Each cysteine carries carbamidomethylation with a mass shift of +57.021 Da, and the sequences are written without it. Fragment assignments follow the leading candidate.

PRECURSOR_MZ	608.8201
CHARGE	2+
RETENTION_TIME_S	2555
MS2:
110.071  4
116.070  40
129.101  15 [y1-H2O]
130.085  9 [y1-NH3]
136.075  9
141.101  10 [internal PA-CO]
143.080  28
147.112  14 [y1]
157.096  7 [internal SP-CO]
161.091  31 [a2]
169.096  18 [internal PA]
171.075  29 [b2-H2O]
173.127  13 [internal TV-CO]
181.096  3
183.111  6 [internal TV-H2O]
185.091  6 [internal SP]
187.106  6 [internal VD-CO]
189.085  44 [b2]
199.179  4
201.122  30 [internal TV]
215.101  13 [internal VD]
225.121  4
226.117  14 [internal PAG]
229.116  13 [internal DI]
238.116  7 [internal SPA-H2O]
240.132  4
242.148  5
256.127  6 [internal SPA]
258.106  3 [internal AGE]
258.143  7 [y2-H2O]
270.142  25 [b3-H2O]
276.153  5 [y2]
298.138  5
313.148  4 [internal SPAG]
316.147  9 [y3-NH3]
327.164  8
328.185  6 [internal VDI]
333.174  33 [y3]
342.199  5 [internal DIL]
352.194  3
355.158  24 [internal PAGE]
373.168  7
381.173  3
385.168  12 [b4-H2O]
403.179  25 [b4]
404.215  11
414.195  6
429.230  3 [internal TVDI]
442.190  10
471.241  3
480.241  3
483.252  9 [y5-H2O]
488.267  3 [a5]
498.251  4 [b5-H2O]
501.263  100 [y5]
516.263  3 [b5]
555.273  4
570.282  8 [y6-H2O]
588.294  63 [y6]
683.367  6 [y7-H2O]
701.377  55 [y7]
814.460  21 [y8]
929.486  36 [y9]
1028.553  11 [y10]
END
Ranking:
* STVDILSPAGEK [99%]
Cleavages seen: 9 of 11
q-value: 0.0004
Organism: Streptomyces coelicolor
Precursor neutral mass: 1215.626 Da

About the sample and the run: The biological material was derived from Streptomyces coelicolor A3(2). Sample details: strain: A3(2); material: 70S ribosome fraction; genotype: wblC deletion mutant; treatment: tetracycline; dose: 0.25 µg/ml; time: 2 h. Cleavage enzyme: trypsin. Acquired on Q Exactive with HCD.